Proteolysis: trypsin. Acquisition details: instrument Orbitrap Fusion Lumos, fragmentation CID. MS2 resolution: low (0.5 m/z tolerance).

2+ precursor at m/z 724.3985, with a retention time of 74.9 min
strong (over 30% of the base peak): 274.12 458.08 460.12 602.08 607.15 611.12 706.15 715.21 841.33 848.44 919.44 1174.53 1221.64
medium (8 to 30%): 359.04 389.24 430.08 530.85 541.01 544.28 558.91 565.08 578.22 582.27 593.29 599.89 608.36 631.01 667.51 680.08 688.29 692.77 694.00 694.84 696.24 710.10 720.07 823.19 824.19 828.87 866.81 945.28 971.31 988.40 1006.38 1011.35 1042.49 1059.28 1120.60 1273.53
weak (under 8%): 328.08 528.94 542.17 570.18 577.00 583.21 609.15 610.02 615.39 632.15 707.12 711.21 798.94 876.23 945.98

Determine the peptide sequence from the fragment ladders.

A neutral mass of 1446.782 Da follows from the precursor at m/z 724.3985 with charge 2+.

Starting from water plus a proton (19.018), the y series reads from the C-terminus:
y2 274.12: +255.10 = a gap (could be R + V, in either order)
y3 389.24: +115.12 = D
y4 460.12: +70.88 = A
y5 607.15: +147.03 = F
y6 720.07: +112.92 = L/I
y7 848.44: +128.37 = K/Q
y8 919.44: +71.00 = A
y9 1006.38: +86.94 = S
y10 1120.60: +114.22 = N
y11 1221.64: +101.04 = T
From the end of the y ladder to the whole peptide (MH+): 226.15 = a gap (could be E + P, or L/I + L/I, in either order)

b series read N-terminus first; origin at a proton (1.007):
b 328.08: +327.07 = a gap (could be C(+125.05) + V, in either order)
b 841.33: +513.25 = unidentified residues
b 988.40: +147.07 = F
b 1174.53: +186.13 = a gap (could be W, or A + D, or E + G, or S + V, in either order)
b 1273.53: +99.00 = V
From: last b ion; to: whole peptide (MH+ - H2O); difference: 156.25 = R

From these steps alone: [gap 226.15]TNSA(K/Q)LFADVR. Mass does not tell L from I, so L stands for either.

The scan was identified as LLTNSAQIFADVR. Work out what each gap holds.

226.15: LL, 226.168 by calculation
Total: 1446.783 Da calculated, 1446.782 Da from the precursor.

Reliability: 0.99
Identified fragments:
* 274.12 = y2
* 389.24 = y3
* 460.12 = y4
* 607.15 = y5
* 720.07 = y6
* 848.44 = y7
* 919.44 = y8
* 1006.38 = y9
* 1120.60 = y10
* 1221.64 = y11
* 611.12 = y11++
* 328.08 = b3
* 841.33 = b8
* 988.40 = b9
* 1174.53 = b11
* 1273.53 = b12
* 582.27 = b6-H2O
* 971.31 = b9-NH3
* 1042.49 = b10-NH3
* 715.21 = prec-H2O++